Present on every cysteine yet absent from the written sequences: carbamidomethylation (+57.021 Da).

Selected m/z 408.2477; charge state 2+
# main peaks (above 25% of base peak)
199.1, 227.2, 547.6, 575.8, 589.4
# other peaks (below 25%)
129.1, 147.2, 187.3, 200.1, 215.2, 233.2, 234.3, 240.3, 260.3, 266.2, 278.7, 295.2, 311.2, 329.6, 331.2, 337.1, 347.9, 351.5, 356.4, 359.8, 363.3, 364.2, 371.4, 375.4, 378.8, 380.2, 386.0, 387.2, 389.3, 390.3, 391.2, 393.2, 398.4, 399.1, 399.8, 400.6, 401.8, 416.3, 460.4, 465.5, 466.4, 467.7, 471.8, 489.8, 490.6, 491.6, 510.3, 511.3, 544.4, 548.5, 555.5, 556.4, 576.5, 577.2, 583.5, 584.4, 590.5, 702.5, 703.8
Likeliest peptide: LLEEALK, probability 80%; alternatively something unlisted, probability 20%
Neutral mass: 814.481 Da
Annotated peaks:
y5	589.4
a2	199.1
b2	227.2
y5+i	590.5
parent-H2O^2	399.1
y5^2	295.2
y6	702.5
y3	331.2
y2	260.3
b3	356.4
y1	147.2
y4	460.4

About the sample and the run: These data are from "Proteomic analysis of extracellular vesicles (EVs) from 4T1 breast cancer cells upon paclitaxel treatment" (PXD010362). Material from Mus musculus was analysed. Sample conditions: strain: 4T1; material: extracellular vesicles; treatment: vehicle (cremophor); time: 72 h; medium: EV-depleted medium with 5% FBS. What were the spectra measured on? LTQ Orbitrap Elite. Low-resolution MS/MS; allow 0.5 m/z on fragment masses.